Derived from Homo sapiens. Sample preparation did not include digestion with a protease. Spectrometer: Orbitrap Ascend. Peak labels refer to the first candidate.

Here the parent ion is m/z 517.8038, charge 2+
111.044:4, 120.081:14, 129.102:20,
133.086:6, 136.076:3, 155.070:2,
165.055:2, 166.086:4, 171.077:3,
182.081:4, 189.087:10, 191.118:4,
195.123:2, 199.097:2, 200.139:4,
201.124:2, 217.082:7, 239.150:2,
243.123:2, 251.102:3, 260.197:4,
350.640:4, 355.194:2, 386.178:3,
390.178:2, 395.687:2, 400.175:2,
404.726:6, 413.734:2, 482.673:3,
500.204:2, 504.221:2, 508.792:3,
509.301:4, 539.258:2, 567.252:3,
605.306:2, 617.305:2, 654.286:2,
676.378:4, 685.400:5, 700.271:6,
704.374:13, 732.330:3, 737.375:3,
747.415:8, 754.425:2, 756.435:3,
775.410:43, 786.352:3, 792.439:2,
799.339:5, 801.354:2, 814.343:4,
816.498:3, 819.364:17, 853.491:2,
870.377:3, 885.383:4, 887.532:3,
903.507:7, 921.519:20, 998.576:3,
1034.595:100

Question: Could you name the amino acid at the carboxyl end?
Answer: The residue is leucine or isoleucine (L/I).

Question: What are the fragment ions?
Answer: 120.081 (imm(F)), 191.118 (a2), 260.197 (y2), 605.306 (b5), 676.378 (a6), 704.374 (b6), 747.415 (a7), 775.410 (b7), 816.498 (y7), 887.532 (y8), 903.507 (b8), 1034.595 (precursor)

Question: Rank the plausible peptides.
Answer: FAERTVAKL
Confidence in the match: very high
Runners-up: nothing close
Another precursor seems to contribute: SESDLNHSF, 2+, precursor 518.22. Ions: 166.086 (y1), 217.082 (b2), 390.178 (y3), 504.221 (y4), 617.305 (y5), 732.330 (y6), 819.364 (y7)